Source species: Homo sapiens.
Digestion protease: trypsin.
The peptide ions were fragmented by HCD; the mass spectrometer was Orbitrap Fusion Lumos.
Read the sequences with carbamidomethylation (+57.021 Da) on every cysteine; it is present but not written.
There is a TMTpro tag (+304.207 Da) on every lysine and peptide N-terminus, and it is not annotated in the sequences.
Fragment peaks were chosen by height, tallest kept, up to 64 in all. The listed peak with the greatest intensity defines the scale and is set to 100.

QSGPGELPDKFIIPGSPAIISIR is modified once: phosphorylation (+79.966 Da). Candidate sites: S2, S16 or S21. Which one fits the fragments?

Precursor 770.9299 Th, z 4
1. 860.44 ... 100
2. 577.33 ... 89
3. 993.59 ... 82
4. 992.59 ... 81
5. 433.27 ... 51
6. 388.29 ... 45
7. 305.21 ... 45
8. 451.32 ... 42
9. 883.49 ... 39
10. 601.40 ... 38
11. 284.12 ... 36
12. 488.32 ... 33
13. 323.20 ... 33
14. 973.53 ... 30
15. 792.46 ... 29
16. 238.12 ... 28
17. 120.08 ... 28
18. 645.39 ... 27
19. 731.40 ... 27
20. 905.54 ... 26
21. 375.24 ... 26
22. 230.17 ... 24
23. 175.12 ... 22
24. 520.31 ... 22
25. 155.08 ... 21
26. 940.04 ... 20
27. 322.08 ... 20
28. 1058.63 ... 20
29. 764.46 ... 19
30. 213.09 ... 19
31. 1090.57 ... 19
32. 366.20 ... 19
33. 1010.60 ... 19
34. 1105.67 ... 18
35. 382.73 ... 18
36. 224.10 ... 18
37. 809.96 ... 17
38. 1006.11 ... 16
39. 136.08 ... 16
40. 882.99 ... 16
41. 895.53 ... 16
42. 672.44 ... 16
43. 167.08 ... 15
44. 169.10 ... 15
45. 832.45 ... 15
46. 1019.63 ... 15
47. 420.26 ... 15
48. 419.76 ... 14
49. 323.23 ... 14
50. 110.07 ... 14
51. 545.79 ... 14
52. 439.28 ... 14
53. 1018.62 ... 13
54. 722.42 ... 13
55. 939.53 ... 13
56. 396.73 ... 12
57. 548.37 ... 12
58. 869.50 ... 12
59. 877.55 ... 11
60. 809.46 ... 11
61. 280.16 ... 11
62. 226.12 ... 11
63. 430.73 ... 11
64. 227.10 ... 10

A fit to y3 at 375.24, y4 at 488.32 and y5 at 601.40 is obtained with S16 and not with S21. b3 at 577.33, b6 at 860.44 and b7 at 973.53: consistent with S16, not with S2. Result: site S16, QSGPGELPDKFIIPGS[+79.9663]PAIISIR.

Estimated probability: 0.99
Annotation: imm. F (120.08), internal GP (155.08), internal PA (169.10), y1 (175.12), internal PD (213.09), internal PGE (284.12), tag ion (305.21), internal PGS[+79.9663] (322.08), y3 (375.24), y8-H3PO4++ (419.76), y8-H3PO4++ 13C (420.26), b1 (433.27), y4 (488.32), b2 (520.31), y10++ (545.79), b3 (577.33), y5 (601.40), internal PDK (645.39), y6 (672.44), b5 (731.40), internal PDKF (792.46), b10++ (809.46), b10++ 13C (809.96), a6 (832.45), b6 (860.44), b11++ (882.99), y9-H3PO4 (895.53), internal PDKFI (905.54), b12++ (939.53), y14-NH3++ (940.04), b7 (973.53), y10-H3PO4 (992.59), y10-H3PO4 13C (993.59), internal PDKFII (1018.62), internal PDKFII 13C (1019.63), y10 (1090.57), y11-H3PO4 (1105.67)